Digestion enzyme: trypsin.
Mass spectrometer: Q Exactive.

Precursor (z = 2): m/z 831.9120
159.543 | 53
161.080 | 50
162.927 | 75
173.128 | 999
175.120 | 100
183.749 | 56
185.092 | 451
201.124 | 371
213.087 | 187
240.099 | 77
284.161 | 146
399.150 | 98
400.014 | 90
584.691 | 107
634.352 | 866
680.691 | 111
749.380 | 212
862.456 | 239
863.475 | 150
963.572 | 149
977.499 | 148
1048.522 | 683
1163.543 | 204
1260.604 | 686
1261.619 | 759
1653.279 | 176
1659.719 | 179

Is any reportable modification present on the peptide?
No, there is none to report.

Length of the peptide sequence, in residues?
It has 16 residues.

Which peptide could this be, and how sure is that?
TVTTPDADLDASTLSR (secure, 99%)

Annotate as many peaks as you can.
173.128 = a2 | 634.352 = y6 | 1260.604 = y12 | 1048.522 = y10 | 185.092 = int PD-CO | 201.124 = b2 | 862.456 = y8 | 749.380 = y7 | 1163.543 = y11 | 213.087 = int PD | 977.499 = y9 | 284.161 = b3-H2O | 175.120 = y1 | 399.150 = int PDAD